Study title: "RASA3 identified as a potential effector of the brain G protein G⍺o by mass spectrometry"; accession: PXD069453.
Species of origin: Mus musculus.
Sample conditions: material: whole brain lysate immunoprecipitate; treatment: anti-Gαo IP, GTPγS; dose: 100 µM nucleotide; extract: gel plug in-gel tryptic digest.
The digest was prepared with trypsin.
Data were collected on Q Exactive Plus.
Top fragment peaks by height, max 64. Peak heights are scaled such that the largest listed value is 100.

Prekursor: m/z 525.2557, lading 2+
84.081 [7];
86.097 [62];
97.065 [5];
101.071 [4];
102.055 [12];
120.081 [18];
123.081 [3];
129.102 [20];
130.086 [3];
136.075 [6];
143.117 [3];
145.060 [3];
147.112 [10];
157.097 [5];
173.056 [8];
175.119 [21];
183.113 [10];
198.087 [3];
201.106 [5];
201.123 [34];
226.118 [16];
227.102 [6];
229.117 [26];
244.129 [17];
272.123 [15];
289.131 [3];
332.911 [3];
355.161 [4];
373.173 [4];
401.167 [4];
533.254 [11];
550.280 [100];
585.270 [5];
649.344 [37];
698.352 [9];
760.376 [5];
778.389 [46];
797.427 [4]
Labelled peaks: 175.12 y1, 550.28 y4, 649.34 y5, 778.39 y6, 173.06 b2, 272.12 b3, 401.17 b4, 289.13 y2-NH3, 533.25 y4-NH3, 760.38 y6-H2O, 145.06 a2, 244.13 a3, 373.17 a4, 129.10 internal-GV-CO, 157.10 internal-GV, 201.12 internal-VE-CO, 229.12 internal-VE, 102.06 immonium E, 120.08 immonium F
Likeliest peptide: N(deam)GVEVPFMR
Est. probability: 0.98
Mods: deamidation on N1; Molecular formula: C46H72N12O14S; Calculated monoisotopic mass: 1048.5012 Da; Explained intensity: 70%; Backbone bonds with an ion: 5 of 8; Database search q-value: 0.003; Protein: Phosphatidylinositol 4-kinase alpha (Pi4ka, E9Q3L2); Residues: 1245-1253; Organism: Mus musculus